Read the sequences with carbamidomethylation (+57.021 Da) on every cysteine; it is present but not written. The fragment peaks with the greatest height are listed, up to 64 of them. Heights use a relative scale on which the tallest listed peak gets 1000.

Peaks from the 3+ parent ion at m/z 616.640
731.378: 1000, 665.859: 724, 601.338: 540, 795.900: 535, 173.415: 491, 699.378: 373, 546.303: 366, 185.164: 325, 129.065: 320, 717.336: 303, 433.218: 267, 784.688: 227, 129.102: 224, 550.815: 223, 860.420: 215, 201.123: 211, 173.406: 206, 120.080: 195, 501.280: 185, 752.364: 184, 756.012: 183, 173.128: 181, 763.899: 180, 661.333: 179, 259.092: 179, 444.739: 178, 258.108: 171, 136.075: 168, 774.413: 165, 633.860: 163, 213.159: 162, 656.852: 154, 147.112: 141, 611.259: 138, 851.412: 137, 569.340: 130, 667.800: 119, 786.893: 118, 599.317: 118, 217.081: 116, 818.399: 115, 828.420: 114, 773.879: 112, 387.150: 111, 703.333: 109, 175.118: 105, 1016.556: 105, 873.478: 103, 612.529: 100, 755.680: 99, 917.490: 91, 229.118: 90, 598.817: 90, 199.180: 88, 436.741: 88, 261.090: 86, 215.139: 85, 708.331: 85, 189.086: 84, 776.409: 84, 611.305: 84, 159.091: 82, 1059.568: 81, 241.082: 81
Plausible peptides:
  GAEEMETVIPVDVM[Oxidation]RR (prob. 99%)
Modifications: oxidation on M14 | Cleavages seen: 9 of 15 | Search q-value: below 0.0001 | Observed mass: 1846.898 Da
Fragment ions:
731.378: 1000 y12 2+, 665.859: 724 y11 2+, 601.338: 540 y10 2+, 795.900: 535 y13 2+, 173.415: 491 none, 699.378: 373 y12-CH4SO 2+, 546.303: 366 none, 185.164: 325 none, 129.065: 320 b2, 717.336: 303 none, 433.218: 267 none, 784.688: 227 none, 129.102: 224 none, 550.815: 223 y9 2+, 860.420: 215 y14 2+, 201.123: 211 none, 173.406: 206 none, 120.080: 195 none, 501.280: 185 y8 2+, 752.364: 184 none, 756.012: 183 none, 173.128: 181 none, 763.899: 180 y13-CH4SO 2+, 661.333: 179 none, 259.092: 179 none, 444.739: 178 y7 2+, 258.108: 171 b3, 136.075: 168 none, 774.413: 165 none, 633.860: 163 y11-CH4SO 2+, 213.159: 162 none, 656.852: 154 y11-H2O 2+, 147.112: 141 none, 611.259: 138 none, 851.412: 137 y14-H2O 2+, 569.340: 130 y10-CH4SO 2+, 667.800: 119 none, 786.893: 118 y13-H2O 2+, 599.317: 118 none, 217.081: 116 none, 818.399: 115 none, 828.420: 114 y14-CH4SO 2+, 773.879: 112 none, 387.150: 111 b4, 703.333: 109 none, 175.118: 105 y1, 1016.556: 105 none, 873.478: 103 none, 612.529: 100 none, 755.680: 99 none, 917.490: 91 none, 229.118: 90 none, 598.817: 90 none, 199.180: 88 none, 436.741: 88 none, 261.090: 86 none, 215.139: 85 none, 708.331: 85 none, 189.086: 84 none, 776.409: 84 none, 611.305: 84 none, 159.091: 82 none, 1059.568: 81 none, 241.082: 81 none

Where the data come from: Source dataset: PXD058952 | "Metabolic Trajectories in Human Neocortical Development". This one is from Homo sapiens. The protein sample was treated with trypsin for digestion. Instrument used: Orbitrap Fusion. Fragmentation used: HCD.